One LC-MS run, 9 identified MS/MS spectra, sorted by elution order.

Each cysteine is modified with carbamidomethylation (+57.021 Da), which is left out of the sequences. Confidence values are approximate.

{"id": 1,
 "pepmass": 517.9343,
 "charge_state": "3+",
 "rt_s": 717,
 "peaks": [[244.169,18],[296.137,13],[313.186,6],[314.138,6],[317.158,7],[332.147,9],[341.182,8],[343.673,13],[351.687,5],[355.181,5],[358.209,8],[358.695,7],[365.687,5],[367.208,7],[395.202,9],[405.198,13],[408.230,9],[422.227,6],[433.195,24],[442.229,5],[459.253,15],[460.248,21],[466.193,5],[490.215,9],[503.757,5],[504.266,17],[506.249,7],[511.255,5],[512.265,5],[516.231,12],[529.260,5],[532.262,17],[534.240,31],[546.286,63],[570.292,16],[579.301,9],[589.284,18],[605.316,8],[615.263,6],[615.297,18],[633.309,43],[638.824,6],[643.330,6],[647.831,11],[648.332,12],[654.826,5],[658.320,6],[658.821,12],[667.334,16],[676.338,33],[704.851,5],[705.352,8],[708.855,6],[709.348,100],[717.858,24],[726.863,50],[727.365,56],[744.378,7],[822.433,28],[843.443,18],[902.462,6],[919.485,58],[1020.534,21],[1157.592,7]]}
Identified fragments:
| m/z | ion |
|---|---|
| 244.17 | y2 +PK |
| 358.21 | y3 +N |
| 459.25 | y4 +T |
| 546.29 | y5 +S |
| 709.35 | y6 +Y |
| 355.18 | y6^2 |
| 822.43 | y7 +L |
| 919.49 | y8 +P |
| 460.25 | y8^2 |
| 1020.53 | y9 +T |
| 1157.59 | y10 +H |
| 579.30 | y10^2 |
| 647.83 | y11^2 +H |
| 676.34 | y12^2 +G |
| 726.86 | y13^2 +T |
| 395.20 | b4 |
| 532.26 | b5 +H |
| 633.31 | b6 +T |
| 317.16 | b6^2 |
| 365.69 | b7^2 +P |
| 843.44 | b8 +L |
| 422.23 | b8^2 |
| 503.76 | b9^2 +Y |
| 654.83 | b12^2 +STN |
| 341.18 | y3-17 |
| 442.23 | y4-17 |
| 529.26 | y5-17 |
| 902.46 | y8-17 |
| 570.29 | y10-18^2 |
| 638.82 | y11-18^2 |
| 667.33 | y12-18^2 |
| 717.86 | y13-18^2 |
| 615.30 | b6-18 |
| 367.21 | a4 |
| 504.27 | a5 |
| 605.32 | a6 |
| 512.27 | prec-17^3 |
| 296.14 | internal-TGH |
| 332.15 | internal-GHH |
| 433.20 | internal-TGHH |
| 466.19 | internal-YSTN |
| 648.33 | y11^2 iso1 |
| 727.37 | y13^2 iso1 |
Best hit: VTGHHTPLYSTNPK
Match probability: 99%

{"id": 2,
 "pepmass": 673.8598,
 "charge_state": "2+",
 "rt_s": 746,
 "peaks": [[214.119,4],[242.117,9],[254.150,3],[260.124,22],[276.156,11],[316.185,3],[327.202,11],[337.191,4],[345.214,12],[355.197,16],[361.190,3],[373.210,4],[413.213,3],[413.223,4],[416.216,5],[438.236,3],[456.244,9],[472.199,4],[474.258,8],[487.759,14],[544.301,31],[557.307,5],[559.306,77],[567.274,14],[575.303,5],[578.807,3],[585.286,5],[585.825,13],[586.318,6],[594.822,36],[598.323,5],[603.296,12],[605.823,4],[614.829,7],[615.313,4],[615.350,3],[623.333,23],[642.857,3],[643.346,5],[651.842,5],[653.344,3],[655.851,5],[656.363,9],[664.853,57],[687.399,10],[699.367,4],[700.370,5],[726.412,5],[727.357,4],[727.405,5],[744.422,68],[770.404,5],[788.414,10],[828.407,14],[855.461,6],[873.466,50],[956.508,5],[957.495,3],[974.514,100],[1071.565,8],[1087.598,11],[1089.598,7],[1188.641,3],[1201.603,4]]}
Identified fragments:
| m/z | ion |
|---|---|
| 276.16 | y2 +EK |
| 559.31 | y5 +PSV |
| 687.40 | y6 +K |
| 744.42 | y7 +G |
| 873.47 | y8 +E |
| 974.51 | y9 +T |
| 487.76 | y9^2 |
| 1087.60 | y10 +I |
| 544.30 | y10^2 |
| 1188.64 | y11 +T |
| 594.82 | y11^2 |
| 623.33 | y12^2 +G |
| 260.12 | b3 +TGT |
| 373.21 | b4 +I |
| 474.26 | b5 +T |
| 603.30 | b6 +E |
| 788.41 | b8 +GK |
| 1071.57 | b11 +PSV |
| 726.41 | y7-18 |
| 727.41 | y7-17 |
| 855.46 | y8-18 |
| 956.51 | y9-18 |
| 957.50 | y9-17 |
| 585.83 | y11-18^2 |
| 586.32 | y11-17^2 |
| 614.83 | y12-17^2 |
| 242.12 | b3-18 |
| 355.20 | b4-18 |
| 456.24 | b5-18 |
| 585.29 | b6-18 |
| 770.40 | b8-18 |
| 345.21 | a4 |
| 575.30 | a6 |
| 664.85 | prec-18^2 |
| 316.19 | internal-TIT |
| 416.22 | internal-TEGK |
Best hit: TGTITEGKPSVEK
Match probability: 99%

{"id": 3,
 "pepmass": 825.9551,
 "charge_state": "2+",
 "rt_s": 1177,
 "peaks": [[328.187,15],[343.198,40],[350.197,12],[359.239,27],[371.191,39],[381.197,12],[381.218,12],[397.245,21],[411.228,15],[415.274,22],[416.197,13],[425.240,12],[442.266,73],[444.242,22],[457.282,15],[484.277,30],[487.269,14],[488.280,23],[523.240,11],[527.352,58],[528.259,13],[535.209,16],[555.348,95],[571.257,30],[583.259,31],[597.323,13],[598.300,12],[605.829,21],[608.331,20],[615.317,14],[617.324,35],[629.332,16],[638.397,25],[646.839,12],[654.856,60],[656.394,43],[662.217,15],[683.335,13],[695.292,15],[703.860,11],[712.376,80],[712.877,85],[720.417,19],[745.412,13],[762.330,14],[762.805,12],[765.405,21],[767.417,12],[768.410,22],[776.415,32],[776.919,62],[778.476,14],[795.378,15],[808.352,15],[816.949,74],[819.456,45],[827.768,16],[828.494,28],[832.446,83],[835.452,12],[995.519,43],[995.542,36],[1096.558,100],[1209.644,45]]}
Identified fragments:
| m/z | ion |
|---|---|
| 359.24 | y3 +ALR |
| 488.28 | y4 +E |
| 617.32 | y5 +E |
| 745.41 | y6 +K |
| 832.45 | y7 +S |
| 995.52 | y8 +Y |
| 1096.56 | y9 +T |
| 1209.64 | y10 +I |
| 654.86 | y11^2 +V |
| 712.38 | y12^2 +D |
| 776.42 | y13^2 +K |
| 343.20 | b3 +VKD |
| 442.27 | b4 +V |
| 555.35 | b5 +I |
| 656.39 | b6 +T |
| 819.46 | b7 +Y |
| 646.84 | b11^2 |
| 703.86 | y12-17^2 |
| 767.42 | y13-18^2 |
| 425.24 | b4-17 |
| 638.40 | b6-18 |
| 527.35 | a5 |
| 816.95 | prec-18^2 |
| 328.19 | internal-DVI |
| 712.88 | y12^2 iso1 |
Best hit: VKDVITYSKEEALR
Match probability: 99%

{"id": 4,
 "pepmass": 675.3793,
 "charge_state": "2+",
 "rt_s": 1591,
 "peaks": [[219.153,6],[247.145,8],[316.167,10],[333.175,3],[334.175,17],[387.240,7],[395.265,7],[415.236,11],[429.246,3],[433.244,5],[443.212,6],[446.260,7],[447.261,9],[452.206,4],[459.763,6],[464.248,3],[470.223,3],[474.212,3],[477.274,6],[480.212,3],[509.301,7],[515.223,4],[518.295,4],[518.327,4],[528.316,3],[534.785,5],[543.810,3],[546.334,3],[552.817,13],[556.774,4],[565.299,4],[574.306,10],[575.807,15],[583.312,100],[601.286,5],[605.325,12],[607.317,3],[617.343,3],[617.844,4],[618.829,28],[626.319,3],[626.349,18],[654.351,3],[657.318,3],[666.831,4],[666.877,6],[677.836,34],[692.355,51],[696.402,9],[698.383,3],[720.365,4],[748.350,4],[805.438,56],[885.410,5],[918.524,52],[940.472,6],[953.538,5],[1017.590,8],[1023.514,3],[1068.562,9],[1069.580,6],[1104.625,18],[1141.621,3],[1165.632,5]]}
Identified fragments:
| m/z | ion |
|---|---|
| 333.18 | y3 +GEK |
| 446.26 | y4 +I |
| 583.31 | y5 +H |
| 696.40 | y6 +I |
| 953.54 | y9 +GSI |
| 477.27 | y9^2 |
| 1068.56 | y10 +D |
| 534.79 | y10^2 |
| 1165.63 | y11 +P |
| 618.83 | y12^2 +A |
| 654.35 | b7 |
| 565.30 | y5-18 |
| 574.31 | y11-18^2 |
| 626.35 | a7 |
| 470.22 | internal-PDGSI |
Best hit: IAPDGSIIHIGEK
Match probability: 90%
Apparently also in the isolation window: VFSVLLSSENKK, 2+, precursor 675.88. Ions: b2 247.15, b3 334.18, b4 433.24, y4 518.30, y5 605.33, y6 692.36, y7 805.44, y8 918.52, y9 1017.59, y10 1104.63

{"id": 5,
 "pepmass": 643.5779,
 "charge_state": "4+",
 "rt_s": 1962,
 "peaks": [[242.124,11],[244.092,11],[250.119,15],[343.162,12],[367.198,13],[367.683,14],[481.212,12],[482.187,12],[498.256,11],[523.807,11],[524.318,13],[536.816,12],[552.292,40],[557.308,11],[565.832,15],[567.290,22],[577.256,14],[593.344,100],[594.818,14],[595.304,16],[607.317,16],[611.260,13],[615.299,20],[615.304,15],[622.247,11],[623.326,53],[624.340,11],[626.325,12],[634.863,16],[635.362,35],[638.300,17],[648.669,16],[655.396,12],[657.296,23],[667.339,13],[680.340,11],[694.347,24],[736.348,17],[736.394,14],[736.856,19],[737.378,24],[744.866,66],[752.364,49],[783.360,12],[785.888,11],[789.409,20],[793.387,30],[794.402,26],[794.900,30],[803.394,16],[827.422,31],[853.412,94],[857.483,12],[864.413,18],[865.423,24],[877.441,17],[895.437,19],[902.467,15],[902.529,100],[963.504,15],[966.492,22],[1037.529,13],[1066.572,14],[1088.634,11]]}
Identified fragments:
| m/z | ion |
|---|---|
| 552.29 | y5 |
| 623.33 | y6 +A |
| 752.36 | y7 +E |
| 853.41 | y8 +T |
| 966.49 | y9 +I |
| 244.09 | b2 +QD |
| 803.39 | b16^2 |
| 367.68 | y7-18^2 |
| 865.42 | y17-18^2 |
| 481.21 | b5-18 |
| 482.19 | b5-17 |
| 694.35 | b14-18^2 |
| 744.87 | b15-18^2 |
| 794.40 | b16-18^2 |
| 794.90 | b16-17^2 |
Best hit: QDGPTILVGHSWGGTVITEAGNHPK
Match probability: 90%

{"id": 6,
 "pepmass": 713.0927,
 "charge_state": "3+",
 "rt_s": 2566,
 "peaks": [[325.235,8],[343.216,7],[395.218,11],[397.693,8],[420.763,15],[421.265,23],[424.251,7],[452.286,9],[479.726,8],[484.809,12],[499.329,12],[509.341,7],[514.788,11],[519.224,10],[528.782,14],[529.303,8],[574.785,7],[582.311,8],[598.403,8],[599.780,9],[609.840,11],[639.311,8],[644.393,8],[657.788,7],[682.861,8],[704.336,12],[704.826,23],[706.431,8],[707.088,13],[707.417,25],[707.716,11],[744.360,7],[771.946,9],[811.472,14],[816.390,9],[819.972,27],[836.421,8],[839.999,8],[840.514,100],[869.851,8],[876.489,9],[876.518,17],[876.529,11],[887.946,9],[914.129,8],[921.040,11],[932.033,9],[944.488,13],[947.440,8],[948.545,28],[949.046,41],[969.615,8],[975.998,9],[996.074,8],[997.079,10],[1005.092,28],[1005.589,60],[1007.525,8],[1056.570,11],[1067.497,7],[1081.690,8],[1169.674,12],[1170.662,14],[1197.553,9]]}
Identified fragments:
| m/z | ion |
|---|---|
| 644.39 | y6 |
| 840.51 | y8 +PV |
| 420.76 | y8^2 |
| 484.81 | y9^2 +K |
| 1081.69 | y10 +L |
| 819.97 | y15^2 |
| 876.52 | y16^2 +L |
| 948.55 | y18^2 +GS |
| 1005.09 | y19^2 +L |
| 499.33 | b5 |
| 1056.57 | b10 |
| 528.78 | b10^2 |
| 1169.67 | b11 +L |
| 996.07 | b19^2 |
| 811.47 | y15-17^2 |
| 707.09 | prec-18^3 |
| 707.42 | prec-17^3 |
| 949.05 | y18^2 iso1 |
| 1005.59 | y19^2 iso1 |
Best hit: KLGSLPMSEILKPVIALAEK
Match probability: 90%

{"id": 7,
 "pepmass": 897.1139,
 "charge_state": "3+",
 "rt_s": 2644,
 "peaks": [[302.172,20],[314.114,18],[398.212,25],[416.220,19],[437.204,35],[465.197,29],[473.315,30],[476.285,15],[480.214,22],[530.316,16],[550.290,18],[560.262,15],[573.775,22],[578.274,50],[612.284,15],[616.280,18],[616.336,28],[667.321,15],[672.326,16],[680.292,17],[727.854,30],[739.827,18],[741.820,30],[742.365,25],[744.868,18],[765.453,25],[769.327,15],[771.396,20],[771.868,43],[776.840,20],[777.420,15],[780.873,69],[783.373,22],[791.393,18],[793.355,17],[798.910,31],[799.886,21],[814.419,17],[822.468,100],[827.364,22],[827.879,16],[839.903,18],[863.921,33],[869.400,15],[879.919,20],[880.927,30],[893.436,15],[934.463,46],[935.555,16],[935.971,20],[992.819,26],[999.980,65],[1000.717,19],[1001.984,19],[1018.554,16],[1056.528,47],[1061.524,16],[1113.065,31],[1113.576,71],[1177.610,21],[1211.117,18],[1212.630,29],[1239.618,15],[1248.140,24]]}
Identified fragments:
| m/z | ion |
|---|---|
| 473.32 | y4 |
| 742.37 | y14^2 |
| 798.91 | y15^2 +L |
| 934.46 | y18^2 +AAE |
| 999.98 | y19^2 +M |
| 1056.53 | y20^2 +L |
| 1113.07 | y21^2 +L |
| 465.20 | b4 |
| 578.27 | b5 +L |
| 893.44 | b8 +LMA |
| 1211.12 | y23-18^2 |
| 560.26 | b5-18 |
| 1113.58 | y21^2 iso1 |
Best hit: YSDVLLMAAELGSGNAQAYFDAVRK
Match probability: 90%

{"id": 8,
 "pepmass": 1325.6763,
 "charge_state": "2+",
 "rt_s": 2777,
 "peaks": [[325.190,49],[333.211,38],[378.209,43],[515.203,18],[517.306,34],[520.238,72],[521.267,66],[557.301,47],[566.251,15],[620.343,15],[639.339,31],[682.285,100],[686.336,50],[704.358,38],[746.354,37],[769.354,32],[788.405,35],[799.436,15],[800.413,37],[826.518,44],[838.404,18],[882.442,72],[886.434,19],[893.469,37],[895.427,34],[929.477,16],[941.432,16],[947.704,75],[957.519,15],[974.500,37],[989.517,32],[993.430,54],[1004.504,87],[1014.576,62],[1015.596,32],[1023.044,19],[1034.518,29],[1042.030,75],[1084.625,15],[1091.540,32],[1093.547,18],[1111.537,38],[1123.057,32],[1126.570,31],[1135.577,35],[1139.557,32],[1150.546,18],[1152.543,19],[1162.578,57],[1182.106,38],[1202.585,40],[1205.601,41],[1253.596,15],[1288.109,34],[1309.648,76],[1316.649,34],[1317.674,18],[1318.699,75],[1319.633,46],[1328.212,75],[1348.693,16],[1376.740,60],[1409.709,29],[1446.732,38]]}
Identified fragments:
| m/z | ion |
|---|---|
| 333.21 | y3 +VSK |
| 521.27 | y5 +MG |
| 620.34 | y6 +V |
| 1004.50 | y10 |
| 1091.54 | y11 +S |
| 557.30 | b5 |
| 686.34 | b6 +E |
| 1446.73 | b13 |
| 800.41 | y16-18^2 |
| 974.50 | y19-17^2 |
| 929.48 | b8-17 |
| 1202.59 | b10-17 |
| 1316.65 | prec-18^2 |
Best hit: ELNSIELFSWGVALSGPTEVMGVSK
Match probability: 90%

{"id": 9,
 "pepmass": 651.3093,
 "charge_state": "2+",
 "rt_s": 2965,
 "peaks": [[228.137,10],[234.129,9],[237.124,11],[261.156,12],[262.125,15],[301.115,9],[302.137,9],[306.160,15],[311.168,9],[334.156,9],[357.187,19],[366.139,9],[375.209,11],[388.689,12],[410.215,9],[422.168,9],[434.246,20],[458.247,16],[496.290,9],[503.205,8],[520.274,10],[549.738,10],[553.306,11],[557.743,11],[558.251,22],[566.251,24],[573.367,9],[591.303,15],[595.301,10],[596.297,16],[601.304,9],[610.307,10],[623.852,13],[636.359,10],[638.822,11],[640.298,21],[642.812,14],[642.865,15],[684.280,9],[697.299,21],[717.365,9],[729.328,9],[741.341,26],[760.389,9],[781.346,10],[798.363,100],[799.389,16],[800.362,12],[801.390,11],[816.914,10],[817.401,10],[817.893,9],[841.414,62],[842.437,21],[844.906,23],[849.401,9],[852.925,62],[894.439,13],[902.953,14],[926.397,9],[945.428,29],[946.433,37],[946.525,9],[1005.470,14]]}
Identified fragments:
| m/z | ion |
|---|---|
| 640.30 | y6 |
| 741.34 | y7 +T |
| 798.36 | y8 +G |
| 945.43 | y9 +F |
| 566.25 | y10^2 +W |
| 357.19 | b3 +GIW |
| 781.35 | y8-17 |
| 557.74 | y10-17^2 |
Best hit: GIWFGTSYDAGK
Match probability: 90%

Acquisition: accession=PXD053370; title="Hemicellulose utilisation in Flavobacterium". Source organism: Flavobacterium sp. F52. Whole-cell proteomics of Flavobacterium strains grown on xyloglucan versus glucose as sole carbon source to identify the machinery for xyloglucan utilisation. Triplicate cultures were compared by label-free quantification, revealing an induced polysaccharide utilisation locus (XyGUL). Recorded for this sample: strain: DSM2064 (UW101); material: whole cells; medium: minimal A medium with xyloglucan. Protease: trypsin. Measurements were performed with Orbitrap Fusion as the instrument.